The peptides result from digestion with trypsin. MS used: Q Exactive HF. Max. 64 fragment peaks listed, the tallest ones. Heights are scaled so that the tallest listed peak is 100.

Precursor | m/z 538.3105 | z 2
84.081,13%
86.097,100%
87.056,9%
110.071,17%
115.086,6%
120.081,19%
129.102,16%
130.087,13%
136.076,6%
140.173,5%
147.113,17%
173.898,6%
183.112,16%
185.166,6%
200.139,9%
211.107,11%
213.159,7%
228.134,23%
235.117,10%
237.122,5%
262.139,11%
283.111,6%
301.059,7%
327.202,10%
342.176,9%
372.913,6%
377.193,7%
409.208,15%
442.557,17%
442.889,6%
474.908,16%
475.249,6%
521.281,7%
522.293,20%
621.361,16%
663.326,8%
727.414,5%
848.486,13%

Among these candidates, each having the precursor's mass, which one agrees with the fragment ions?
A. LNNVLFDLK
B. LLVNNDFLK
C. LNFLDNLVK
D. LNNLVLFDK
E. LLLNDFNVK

Best fit: D

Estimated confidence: 0.99
Peak assignments: 84.08 immonium K-NH3 | 86.10 immonium L/I | 87.06 immonium N | 120.08 immonium F | 129.10 y1-H2O | 130.09 y1-NH3 | 147.11 y1 | 185.17 int. LV-CO | 200.14 a2 | 211.11 b2-NH3 | 213.16 int. LV | 228.13 b2 | 262.14 y2 | 327.20 int. NLV | 342.18 b3 | 409.21 y3 | 522.29 y4 | 621.36 y5 | 848.49 y7